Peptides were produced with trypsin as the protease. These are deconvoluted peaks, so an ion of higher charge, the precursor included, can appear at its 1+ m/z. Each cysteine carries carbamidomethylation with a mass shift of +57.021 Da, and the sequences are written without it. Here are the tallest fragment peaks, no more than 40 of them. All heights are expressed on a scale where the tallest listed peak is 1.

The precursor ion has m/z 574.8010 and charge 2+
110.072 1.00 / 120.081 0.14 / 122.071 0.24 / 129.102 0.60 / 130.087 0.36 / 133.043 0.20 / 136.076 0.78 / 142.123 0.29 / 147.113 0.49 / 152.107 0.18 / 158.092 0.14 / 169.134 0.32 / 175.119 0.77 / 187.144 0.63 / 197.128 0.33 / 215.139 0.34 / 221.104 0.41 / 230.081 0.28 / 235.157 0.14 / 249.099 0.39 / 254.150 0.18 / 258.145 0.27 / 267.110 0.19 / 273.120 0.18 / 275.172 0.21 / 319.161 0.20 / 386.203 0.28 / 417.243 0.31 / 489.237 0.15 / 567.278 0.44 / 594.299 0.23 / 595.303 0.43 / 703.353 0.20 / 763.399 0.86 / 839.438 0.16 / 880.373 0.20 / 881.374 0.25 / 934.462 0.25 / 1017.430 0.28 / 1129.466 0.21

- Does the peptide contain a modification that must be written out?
  None to report.

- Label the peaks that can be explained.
  y1 = 147.113 | y2 = 275.172 | y4 = 567.278 | y6 = 763.399 | y8 = 934.462 | b2 = 215.139 | b4 = 386.203 | y1-H2O = 129.102 | y1-NH3 = 130.087 | y2-NH3 = 258.145 | b2-H2O = 197.128 | b3-H2O = 254.150 | a2 = 187.144 | TGN internal = 273.120 | PVYE internal = 489.237 | immonium Y = 136.076

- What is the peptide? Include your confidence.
  - LTGNPVYEQK, near certain

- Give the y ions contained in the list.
  y1, y2, y4, y6 and y8.

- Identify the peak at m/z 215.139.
  m/z 215.139 is assigned as b2, that is, the first 2 residues (LT), charge 1+.

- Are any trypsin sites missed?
  The peptide contains none.